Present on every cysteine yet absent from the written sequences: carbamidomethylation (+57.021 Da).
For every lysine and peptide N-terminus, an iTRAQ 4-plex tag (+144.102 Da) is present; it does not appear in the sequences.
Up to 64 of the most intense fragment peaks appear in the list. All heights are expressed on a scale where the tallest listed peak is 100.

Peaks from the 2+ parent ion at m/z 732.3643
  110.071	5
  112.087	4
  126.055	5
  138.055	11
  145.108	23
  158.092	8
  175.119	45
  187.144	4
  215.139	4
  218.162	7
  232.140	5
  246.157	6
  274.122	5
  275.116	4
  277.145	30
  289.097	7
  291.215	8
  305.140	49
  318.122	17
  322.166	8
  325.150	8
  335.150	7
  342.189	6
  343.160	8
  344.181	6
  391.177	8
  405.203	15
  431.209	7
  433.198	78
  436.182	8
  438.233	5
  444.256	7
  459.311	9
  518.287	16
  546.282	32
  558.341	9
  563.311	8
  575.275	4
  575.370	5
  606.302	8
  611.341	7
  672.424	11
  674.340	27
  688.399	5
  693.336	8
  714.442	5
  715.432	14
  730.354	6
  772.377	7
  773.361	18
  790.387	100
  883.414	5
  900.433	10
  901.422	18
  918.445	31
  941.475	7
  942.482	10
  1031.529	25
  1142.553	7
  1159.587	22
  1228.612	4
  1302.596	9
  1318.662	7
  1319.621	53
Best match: CQIQPSGTLCR (99%)
Mods: only the fixed ones
Error: -0.1 ppm
Intensity explained: 68%
Bonds covered: 8 of 10
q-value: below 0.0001
Source protein: Disintegrin and metalloproteinase domain-containing protein 24 (Adam24, Q9R160)
Position in protein: 456-466
Measured neutral mass: 1462.714 Da
Order not shown by the fragments: G7-L9
Peak identities: 112.087 = R-NH3 immonium, 145.108 = whole tag, 158.092 = y1-NH3, 175.119 = y1, 187.144 = int. TL-CO, 215.139 = int. TL, 274.122 = int. LC, 277.145 = a1, 305.140 = b1, 318.122 = y2-NH3, 335.150 = y2, 343.160 = int. PSGT, 405.203 = a2, 431.209 = y3-NH3, 433.198 = b2, 518.287 = a3, 546.282 = b3, 606.302 = y5, 674.340 = b4, 693.336 = y6, 772.377 = y7-H2O, 773.361 = y7-NH3, 790.387 = y7, 900.433 = y8-H2O, 901.422 = y8-NH3, 918.445 = y8, 1031.529 = y9, 1142.553 = y10-NH3, 1159.587 = y10

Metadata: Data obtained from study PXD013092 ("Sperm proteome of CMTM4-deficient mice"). The sample material stems from Mus musculus. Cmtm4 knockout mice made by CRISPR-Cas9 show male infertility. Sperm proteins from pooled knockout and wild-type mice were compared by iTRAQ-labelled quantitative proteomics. Conditions of this sample: material: sperm; itraq mix: Cmtm4 knockout and wild type. The digest was prepared with trypsin. Measurements were performed with Q Exactive as the instrument.